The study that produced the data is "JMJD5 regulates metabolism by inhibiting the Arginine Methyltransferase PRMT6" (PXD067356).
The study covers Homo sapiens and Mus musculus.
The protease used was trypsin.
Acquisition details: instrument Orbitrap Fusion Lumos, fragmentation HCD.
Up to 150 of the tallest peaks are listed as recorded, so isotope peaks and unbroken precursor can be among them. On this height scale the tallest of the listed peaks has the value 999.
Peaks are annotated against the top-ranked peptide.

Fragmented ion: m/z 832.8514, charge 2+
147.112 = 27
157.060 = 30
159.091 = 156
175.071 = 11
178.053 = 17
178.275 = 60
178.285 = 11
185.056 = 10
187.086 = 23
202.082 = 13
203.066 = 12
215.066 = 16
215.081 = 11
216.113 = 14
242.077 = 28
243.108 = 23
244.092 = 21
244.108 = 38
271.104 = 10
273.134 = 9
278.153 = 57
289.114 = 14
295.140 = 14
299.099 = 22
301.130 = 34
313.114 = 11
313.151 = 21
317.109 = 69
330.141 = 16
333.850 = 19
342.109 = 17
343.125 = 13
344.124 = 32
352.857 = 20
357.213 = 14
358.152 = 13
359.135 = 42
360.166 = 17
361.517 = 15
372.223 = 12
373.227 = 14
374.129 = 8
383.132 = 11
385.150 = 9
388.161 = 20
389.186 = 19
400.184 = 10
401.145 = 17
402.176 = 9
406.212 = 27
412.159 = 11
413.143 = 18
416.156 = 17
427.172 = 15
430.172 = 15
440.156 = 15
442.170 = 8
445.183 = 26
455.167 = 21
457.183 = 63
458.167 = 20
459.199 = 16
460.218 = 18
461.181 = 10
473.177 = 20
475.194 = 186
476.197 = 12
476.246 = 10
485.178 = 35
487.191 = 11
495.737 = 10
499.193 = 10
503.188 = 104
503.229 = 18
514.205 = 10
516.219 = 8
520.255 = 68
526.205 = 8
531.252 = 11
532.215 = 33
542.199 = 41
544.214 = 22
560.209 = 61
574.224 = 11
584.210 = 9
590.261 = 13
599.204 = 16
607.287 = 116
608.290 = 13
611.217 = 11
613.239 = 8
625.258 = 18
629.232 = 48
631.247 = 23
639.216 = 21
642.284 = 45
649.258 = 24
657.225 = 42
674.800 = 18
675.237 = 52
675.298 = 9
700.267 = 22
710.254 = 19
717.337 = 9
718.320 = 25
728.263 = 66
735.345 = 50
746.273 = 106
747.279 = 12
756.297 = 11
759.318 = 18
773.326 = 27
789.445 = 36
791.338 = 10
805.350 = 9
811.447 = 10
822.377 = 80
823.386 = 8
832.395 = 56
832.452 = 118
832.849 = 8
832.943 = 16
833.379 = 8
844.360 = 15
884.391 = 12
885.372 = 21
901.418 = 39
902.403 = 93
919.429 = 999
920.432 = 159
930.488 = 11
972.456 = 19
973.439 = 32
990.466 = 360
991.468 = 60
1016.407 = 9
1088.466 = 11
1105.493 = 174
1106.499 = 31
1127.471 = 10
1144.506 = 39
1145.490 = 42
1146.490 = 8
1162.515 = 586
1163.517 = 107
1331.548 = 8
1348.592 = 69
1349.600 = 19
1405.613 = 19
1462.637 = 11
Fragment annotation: 147.112 y(1) +K, 278.153 y(2) +M, 406.212 y(3) +Q, 520.255 y(4) +N, 607.287 y(5) +S, 735.345 y(6) +Q, 822.377 y(7) +S, 919.429 y(8) +P, 460.218 y(8)²⁺, 990.466 y(9) +A, 495.737 y(9)²⁺, 1105.493 y(10) +D, 1162.515 y(11) +G, 1348.592 y(12) +W, 674.800 y(12)²⁺, 1405.613 y(13) +G, 1462.637 y(14) +G, 203.066 b(2) +N[Deamidated]S, 317.109 b(4) +GG, 503.188 b(5) +W, 560.209 b(6) +G, 675.237 b(7) +D, 746.273 b(8) +A, 389.186 y(3)-NH3, 503.229 y(4)-NH3, 590.261 y(5)-NH3, 717.337 y(6)-H2O, 718.320 y(6)-NH3, 805.350 y(7)-NH3, 901.418 y(8)-H2O, 902.403 y(8)-NH3, 972.456 y(9)-H2O, 973.439 y(9)-NH3, 1088.466 y(10)-NH3, 1144.506 y(11)-H2O, 1145.490 y(11)-NH3, 185.056 b(2)-H2O, 242.077 b(3)-H2O, 299.099 b(4)-H2O, 485.178 b(5)-H2O, 542.199 b(6)-H2O, 657.225 b(7)-H2O, 728.263 b(8)-H2O, 175.071 a(2), 289.114 a(4), 475.194 a(5), 532.215 a(6), 832.849 precursor²⁺, 202.082 internal-SN, 216.113 internal-GW-CO, 243.108 internal-NQ, 244.092 internal-GDA, 244.108 internal-GW, 295.140 internal-PSQ-H2O, 301.130 internal-GGW, 313.151 internal-PSQ, 330.141 internal-QSN, 358.152 internal-GGWG, 359.135 internal-WGD, 388.161 internal-SGGW, 400.184 internal-PSQS, 416.156 internal-GWGD, 430.172 internal-WGDA, 461.181 internal-SNQM, 642.284 internal-PSQSNQ, 159.091 imm W, 476.197 a(5) isotope, 608.290 y(5) isotope, 675.298 y(12)²⁺ isotope, 747.279 b(8) isotope, 823.386 y(7) isotope, 920.432 y(8) isotope, 991.468 y(9) isotope, 1106.499 y(10) isotope, 1146.490 y(11)-NH3 isotope, 1163.517 y(11) isotope, 1349.600 y(12) isotope
Assignment: N[Deamidated]SGGWGDAPSQSNQMK
Probability correct: 0.99
Modified residues: deamidation on N1
Chemical formula: C67H101N21O27S
Theoretical neutral mass: 1663.6896 Da
Precursor error: -0.8 ppm
Bonds covered: 14 of 15
Stretches of unproven order: N1-S2